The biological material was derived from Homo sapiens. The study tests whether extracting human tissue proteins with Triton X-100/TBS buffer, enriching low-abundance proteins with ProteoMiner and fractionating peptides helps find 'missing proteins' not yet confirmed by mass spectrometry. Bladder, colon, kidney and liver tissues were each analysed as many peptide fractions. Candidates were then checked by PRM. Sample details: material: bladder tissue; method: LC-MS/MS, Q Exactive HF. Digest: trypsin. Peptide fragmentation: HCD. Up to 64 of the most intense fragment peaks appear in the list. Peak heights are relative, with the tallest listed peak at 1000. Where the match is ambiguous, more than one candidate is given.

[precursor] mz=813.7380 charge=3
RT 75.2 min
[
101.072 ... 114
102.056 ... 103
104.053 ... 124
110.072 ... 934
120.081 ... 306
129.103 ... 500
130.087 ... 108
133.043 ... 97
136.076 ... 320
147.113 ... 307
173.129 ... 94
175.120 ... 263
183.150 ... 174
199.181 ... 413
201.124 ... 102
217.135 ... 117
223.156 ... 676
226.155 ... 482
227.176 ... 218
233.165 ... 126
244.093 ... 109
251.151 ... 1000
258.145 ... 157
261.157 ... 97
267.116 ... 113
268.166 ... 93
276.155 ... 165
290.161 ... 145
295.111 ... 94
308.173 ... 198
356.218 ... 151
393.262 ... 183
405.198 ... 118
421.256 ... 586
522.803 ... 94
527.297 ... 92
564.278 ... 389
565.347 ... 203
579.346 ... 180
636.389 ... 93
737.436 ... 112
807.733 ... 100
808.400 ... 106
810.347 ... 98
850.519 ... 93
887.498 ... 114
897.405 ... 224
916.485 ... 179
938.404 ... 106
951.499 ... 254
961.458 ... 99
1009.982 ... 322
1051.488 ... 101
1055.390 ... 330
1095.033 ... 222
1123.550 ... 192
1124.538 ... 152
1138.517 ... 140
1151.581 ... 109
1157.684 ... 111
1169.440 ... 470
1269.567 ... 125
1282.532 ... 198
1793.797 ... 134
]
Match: HLGIPKPFGPIINGC[+57.0215]C[+57.0215]C[+57.0215]LEEK (secure, 99%)
Calculated monoisotopic mass: 2438.1909 Da
Precursor error: +0.5 ppm
Neutral mass: 2438.192 Da
Stretches of unproven order: P5-K6, P7-P10, G14-C17
Matched peaks:
102.056 → imm. E
110.072 → imm. H
120.081 → imm. F
129.103 → y1-H2O
130.087 → y1-NH3
133.043 → imm. C(cam)
147.113 → y1
199.181 → int. II-CO
223.156 → a2
226.155 → int. PK
227.176 → int. II
251.151 → b2
258.145 → y2-H2O
268.166 → int. GIP
276.155 → y2
290.161 → b3-H2O
308.173 → b3
393.262 → a4
405.198 → y3
421.256 → b4
522.803 → b10²⁺
527.297 → int. PKPFG
579.346 → b11²⁺
807.733 → prec-H2O³⁺
897.405 → y15²⁺
961.458 → b17²⁺
1009.982 → y17²⁺
1055.390 → y8
1095.033 → y19²⁺
1151.581 → y20²⁺
1157.684 → b11
1169.440 → y9
1282.532 → y10
1793.797 → y15